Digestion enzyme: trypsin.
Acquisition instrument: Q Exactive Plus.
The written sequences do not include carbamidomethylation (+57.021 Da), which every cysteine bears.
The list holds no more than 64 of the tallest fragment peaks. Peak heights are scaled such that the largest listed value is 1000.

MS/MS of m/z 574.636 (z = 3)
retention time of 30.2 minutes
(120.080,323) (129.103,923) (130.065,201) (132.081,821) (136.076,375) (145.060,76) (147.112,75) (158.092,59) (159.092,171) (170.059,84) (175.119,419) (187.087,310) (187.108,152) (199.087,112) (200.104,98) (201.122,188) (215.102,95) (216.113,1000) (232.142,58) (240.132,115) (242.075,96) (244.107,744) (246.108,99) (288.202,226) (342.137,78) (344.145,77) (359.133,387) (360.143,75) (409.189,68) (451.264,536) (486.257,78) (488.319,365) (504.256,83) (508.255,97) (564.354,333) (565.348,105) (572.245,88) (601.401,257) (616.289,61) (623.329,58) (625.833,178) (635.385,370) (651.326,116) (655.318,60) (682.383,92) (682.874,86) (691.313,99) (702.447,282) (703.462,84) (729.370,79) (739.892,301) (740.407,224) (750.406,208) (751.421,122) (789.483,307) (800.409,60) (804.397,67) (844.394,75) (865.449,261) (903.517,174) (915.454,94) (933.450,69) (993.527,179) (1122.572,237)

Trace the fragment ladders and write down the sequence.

Neutral precursor mass: 1720.886 Da, from m/z 574.636 at charge 3+.

y ladder, read from the C-terminal end, beginning with water plus a proton (19.018):
y1 175.119: +156.101 = R
y2 288.202: +113.083 = L/I
y3 451.264: +163.062 = Y
y4 564.354: +113.090 = L/I
y5 635.385: +71.031 = A
y6 750.406: +115.021 = D
y7 865.449: +115.043 = D
y8 993.527: +128.078 = K
y9 1122.572: +129.045 = E
From the end of the y ladder to the whole peptide (MH+): 599.32 = an open gap

In the b series, reading runs from the N-terminus and begins at a proton (1.007):
b2 244.107: +243.100 = perhaps D + Q, or E + N, or G + W (order unknown)
b3 359.133: +115.026 = D
b(n) 729.370: +370.237 = an open gap

From b 359.133, y 1122.572 and the neutral mass: 241.20 = perhaps K + L/I (order unknown)

Result: [243.100]D[241.20]EKDDALYLR, incomplete where a mass is shown. I and L are not distinguished.

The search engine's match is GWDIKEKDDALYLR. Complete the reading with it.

GW weighs 243.101, for the gap of 243.100.
IK weighs 241.179, for the gap of 241.20.
Whole peptide: calculated 1720.878 Da, measured 1720.886.

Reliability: 99%
Assignments: 175.119 -> y1; 288.202 -> y2; 451.264 -> y3; 564.354 -> y4; 635.385 -> y5; 750.406 -> y6; 865.449 -> y7; 993.527 -> y8; 1122.572 -> y9; 625.833 -> y10^2+; 682.383 -> y11^2+; 739.892 -> y12^2+; 244.107 -> b2; 359.133 -> b3; 729.370 -> b6; 158.092 -> y1-NH3; 216.113 -> a2; 486.257 -> internal-DIKE; 136.076 -> immonium Y; 159.092 -> immonium W